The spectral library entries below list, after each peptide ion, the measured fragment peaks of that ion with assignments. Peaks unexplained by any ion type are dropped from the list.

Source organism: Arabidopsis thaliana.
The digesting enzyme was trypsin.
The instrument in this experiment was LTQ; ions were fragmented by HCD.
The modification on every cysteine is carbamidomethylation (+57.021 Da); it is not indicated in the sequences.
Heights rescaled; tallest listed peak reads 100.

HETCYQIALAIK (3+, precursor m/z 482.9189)
101.071	12	Imm-Q
110.071	14	Imm-H
129.102	18	y1-H2O
130.086	10	y1-NH3
136.076	100	Imm-Y
147.113	23	y1
260.197	8	y2
267.109	9	b2
515.354	16	y5
528.186	22	b4
628.439	13	y6
Reliability: high

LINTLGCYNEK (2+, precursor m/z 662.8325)
129.102	26	y1-H2O
130.086	7	y1-NH3
136.076	21	Imm-Y
147.112	17	y1
171.112	7	int LG
188.102	11	int NT-CO
198.087	11	int NT-H2O
199.180	100	a2
215.139	14	int TL
216.097	22	int NT
227.175	35	b2
228.134	14	int IN
311.170	10	int INT-H2O
329.182	7	int INT
341.221	11	b3
390.197	11	y3
424.258	10	b4-H2O
541.235	7	y9-NH3++
553.259	12	y4
770.312	56	y6
883.396	22	y7
984.442	17	y8
1080.479	6	y9-H2O
1081.466	11	y9-NH3
1098.486	37	y9
Reliability: high